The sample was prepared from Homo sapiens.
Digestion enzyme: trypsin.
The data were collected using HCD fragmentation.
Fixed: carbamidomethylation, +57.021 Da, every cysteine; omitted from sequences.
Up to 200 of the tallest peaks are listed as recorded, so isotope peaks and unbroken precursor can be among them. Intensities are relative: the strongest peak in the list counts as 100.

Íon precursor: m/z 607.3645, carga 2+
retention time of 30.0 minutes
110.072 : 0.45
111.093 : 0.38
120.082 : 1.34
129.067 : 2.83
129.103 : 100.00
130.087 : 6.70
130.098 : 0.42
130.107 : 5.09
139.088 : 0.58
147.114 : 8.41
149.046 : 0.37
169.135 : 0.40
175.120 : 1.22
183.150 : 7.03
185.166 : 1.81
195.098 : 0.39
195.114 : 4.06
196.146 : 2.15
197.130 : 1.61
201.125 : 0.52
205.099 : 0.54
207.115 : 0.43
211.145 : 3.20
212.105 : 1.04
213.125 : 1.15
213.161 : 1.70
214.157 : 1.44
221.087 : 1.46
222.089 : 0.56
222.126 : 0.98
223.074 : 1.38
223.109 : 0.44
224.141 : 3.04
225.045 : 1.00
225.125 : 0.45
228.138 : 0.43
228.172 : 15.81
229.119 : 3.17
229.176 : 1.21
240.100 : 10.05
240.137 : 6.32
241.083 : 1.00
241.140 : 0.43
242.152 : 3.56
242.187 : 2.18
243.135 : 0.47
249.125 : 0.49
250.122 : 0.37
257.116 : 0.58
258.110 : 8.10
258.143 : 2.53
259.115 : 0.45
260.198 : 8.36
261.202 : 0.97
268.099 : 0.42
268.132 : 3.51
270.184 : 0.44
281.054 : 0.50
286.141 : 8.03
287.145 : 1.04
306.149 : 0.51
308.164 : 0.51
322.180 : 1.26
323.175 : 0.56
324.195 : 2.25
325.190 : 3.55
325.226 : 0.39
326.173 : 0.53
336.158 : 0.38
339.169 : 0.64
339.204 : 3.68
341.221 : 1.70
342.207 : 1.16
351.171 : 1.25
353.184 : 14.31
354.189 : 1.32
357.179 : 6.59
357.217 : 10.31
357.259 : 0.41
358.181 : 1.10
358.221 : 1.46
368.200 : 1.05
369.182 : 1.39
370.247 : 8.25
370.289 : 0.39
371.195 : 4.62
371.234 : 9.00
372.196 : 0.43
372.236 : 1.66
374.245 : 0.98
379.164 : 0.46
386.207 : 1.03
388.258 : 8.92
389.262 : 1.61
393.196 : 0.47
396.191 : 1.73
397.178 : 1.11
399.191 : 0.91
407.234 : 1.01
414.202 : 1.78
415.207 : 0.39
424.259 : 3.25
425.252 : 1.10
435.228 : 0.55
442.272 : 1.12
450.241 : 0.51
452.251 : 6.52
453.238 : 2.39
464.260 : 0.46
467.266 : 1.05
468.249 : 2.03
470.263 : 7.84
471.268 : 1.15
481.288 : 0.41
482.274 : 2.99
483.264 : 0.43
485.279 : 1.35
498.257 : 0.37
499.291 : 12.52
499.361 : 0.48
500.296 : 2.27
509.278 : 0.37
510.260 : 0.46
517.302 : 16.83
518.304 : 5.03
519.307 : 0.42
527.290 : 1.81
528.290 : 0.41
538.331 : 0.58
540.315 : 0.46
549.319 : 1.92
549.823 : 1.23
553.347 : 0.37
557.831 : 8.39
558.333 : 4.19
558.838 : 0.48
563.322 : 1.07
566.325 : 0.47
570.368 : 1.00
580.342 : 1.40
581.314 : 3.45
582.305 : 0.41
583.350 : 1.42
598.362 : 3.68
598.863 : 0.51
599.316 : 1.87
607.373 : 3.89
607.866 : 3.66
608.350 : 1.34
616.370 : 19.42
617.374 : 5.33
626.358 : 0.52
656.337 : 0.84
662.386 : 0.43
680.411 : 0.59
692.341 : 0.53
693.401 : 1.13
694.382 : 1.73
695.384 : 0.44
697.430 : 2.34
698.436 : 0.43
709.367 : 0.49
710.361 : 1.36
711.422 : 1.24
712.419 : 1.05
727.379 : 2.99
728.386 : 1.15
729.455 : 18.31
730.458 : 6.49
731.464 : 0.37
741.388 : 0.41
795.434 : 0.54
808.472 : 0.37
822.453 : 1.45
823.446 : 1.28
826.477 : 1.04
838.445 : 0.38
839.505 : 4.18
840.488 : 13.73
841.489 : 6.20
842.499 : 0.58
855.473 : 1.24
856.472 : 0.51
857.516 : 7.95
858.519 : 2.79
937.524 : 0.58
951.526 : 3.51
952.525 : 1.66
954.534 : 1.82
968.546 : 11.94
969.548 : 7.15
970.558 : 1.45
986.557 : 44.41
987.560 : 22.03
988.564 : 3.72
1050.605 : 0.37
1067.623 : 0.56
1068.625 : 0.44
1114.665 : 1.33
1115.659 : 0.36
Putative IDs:
1. VKEQLVEQLK	99%
Calculated mass: 1212.7078 Da; Precursor error: +5.5 ppm; Cleavages seen: 9 of 9; Protein's organism: Homo sapiens; Precursor neutral mass: 1212.714 Da
Ion assignments: 129.103 = y(1)-H2O, 130.087 = y(1)-NH3, 130.107 = y(1)-H2O isotope, 147.114 = y(1), 185.166 = internal LV-CO, 201.125 = internal VE-CO, 211.145 = b(2)-NH3, 213.161 = internal LV, 214.157 = internal QL-CO, 228.172 = b(2), 229.119 = internal VE, 229.176 = b(2) isotope, 240.100 = internal EQ-H2O, 242.152 = internal QL, 242.187 = y(2)-H2O, 258.110 = internal EQ, 259.115 = internal EQ isotope, 260.198 = y(2), 261.202 = y(2) isotope, 324.195 = internal LVE-H2O, 339.169 = internal VEQ-H2O, 339.204 = b(3)-H2O, 341.221 = internal QLV, 342.207 = internal LVE, 353.184 = internal EQL-H2O, 354.189 = internal EQL-H2O isotope, 357.179 = internal VEQ, 357.217 = b(3), 358.181 = internal VEQ isotope, 358.221 = b(3) isotope, 370.247 = y(3)-H2O, 371.195 = internal EQL, 371.234 = y(3)-NH3, 372.196 = internal EQL isotope, 372.236 = y(3)-NH3 isotope, 386.207 = internal KEQ, 388.258 = y(3), 389.262 = y(3) isotope, 467.266 = b(4)-H2O, 468.249 = b(4)-NH3, 470.263 = internal EQLV, 471.268 = internal EQLV isotope, 485.279 = b(4), 499.291 = y(4)-H2O, 500.296 = y(4)-H2O isotope, 517.302 = y(4), 518.304 = y(4) isotope, 519.307 = y(4) 2nd isotope, 549.319 = y(9)-NH3 2+, 549.823 = y(9)-NH3 2+ isotope, 557.831 = y(9) 2+, 558.333 = y(9) 2+ isotope, 558.838 = y(9) 2+ 2nd isotope, 570.368 = a(5), 598.362 = b(5), 616.370 = y(5), 617.374 = y(5) isotope, 697.430 = b(6), 698.436 = b(6) isotope, 729.455 = y(6), 730.458 = y(6) isotope, 731.464 = y(6) 2nd isotope, 826.477 = b(7), 839.505 = y(7)-H2O, 840.488 = y(7)-NH3, 841.489 = y(7)-NH3 isotope, 842.499 = y(7)-NH3 2nd isotope, 857.516 = y(7), 858.519 = y(7) isotope, 954.534 = b(8), 968.546 = y(8)-H2O, 969.548 = y(8)-H2O isotope, 970.558 = y(8)-H2O 2nd isotope, 986.557 = y(8), 987.560 = y(8) isotope, 988.564 = y(8) 2nd isotope, 1067.623 = b(9), 1068.625 = b(9) isotope